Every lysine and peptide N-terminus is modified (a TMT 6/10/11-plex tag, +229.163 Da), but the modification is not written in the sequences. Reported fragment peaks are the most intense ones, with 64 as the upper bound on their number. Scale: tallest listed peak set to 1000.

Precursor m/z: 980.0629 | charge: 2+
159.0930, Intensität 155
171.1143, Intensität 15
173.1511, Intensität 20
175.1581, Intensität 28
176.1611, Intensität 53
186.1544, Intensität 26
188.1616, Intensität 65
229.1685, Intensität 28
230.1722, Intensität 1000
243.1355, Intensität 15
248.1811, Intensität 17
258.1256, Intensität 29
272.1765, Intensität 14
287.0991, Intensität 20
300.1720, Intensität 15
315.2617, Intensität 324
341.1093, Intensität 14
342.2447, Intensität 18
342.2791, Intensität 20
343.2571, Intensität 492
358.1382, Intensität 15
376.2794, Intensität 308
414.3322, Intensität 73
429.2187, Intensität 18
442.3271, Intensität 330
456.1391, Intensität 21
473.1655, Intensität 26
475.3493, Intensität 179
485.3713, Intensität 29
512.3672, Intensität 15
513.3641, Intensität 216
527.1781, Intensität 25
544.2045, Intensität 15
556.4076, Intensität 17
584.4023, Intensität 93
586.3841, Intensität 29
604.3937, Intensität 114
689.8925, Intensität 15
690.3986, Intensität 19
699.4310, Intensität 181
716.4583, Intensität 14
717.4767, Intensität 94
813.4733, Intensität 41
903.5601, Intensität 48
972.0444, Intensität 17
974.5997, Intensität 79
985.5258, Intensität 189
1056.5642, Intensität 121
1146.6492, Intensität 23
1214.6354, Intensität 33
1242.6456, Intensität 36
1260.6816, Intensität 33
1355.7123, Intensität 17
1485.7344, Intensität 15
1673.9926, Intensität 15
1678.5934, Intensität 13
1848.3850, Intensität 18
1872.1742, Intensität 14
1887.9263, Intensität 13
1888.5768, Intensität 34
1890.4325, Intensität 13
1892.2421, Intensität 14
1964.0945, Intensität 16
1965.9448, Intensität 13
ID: IVAADNGDAWLEVK
Confidence: 99%
Molecular formula: C83[13C]8H145N19[15N]2O26 | Calculated mass: 1958.0879 Da | Precursor mass error: +11.9 ppm | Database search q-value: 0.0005 | Order taken from the database: G7-D8
Fragment annotation: y1 +K = 376.28, y2 +V = 475.35, y3 +E = 604.39, y4 +L = 717.48, y5 +W = 903.56, y6 +A = 974.60, y8 +GD = 1146.65, y9 +N = 1260.68, b1 +I = 343.26, b2 +V = 442.33, b3 +A = 513.36, b4 +A = 584.40, b5 +D = 699.43, b6 +N = 813.47, b8 +GD = 985.53, b9 +A = 1056.56, b10 +W = 1242.65, y3-H2O = 586.38, a1 = 315.26, a2 = 414.33, a3 = 485.37, a4 = 556.41, VA internal = 171.11, LE internal = 243.14, AW internal = 258.13, WL-CO internal = 272.18, DNG internal = 287.10, WL internal = 300.17, ADNG internal = 358.14, WLE internal = 429.22, immonium W = 159.09, intact tag = 230.17

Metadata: Protease: trypsin. MS2 fragmentation method: HCD.